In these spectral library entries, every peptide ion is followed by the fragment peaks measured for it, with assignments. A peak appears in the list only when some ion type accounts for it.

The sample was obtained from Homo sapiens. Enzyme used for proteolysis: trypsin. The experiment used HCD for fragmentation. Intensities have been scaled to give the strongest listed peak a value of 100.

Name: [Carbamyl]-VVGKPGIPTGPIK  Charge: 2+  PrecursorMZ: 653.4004
(115.087,15)[a1]  (129.103,74)[y1-18]  (130.087,3)[y1-17]  (143.082,29)[b1]
(147.114,7)[y1]  (155.082,5)[internal PG]  (186.125,71)[internal GK]  (242.151,12)[b2]
(268.167,6)[internal PGI]  (285.194,21)[internal VGK]  (299.173,4)[b3]  (357.252,5)[y3]
(414.273,10)[y4]  (440.271,7)[y9^2+]  (466.269,6)[internal PGIPT]  (504.318,4)[y10^2+]
(515.322,3)[y5]  (523.290,4)[internal PGIPTG]  (582.364,4)[y12^2+]  (594.365,4)[y6-18]
(612.375,62)[y6]  (725.461,3)[y7]  (782.482,7)[y8]  (861.525,4)[y9-18]
(879.536,100)[y9]  (1007.632,3)[y10]  (1064.653,14)[y11]
Probability: 0.99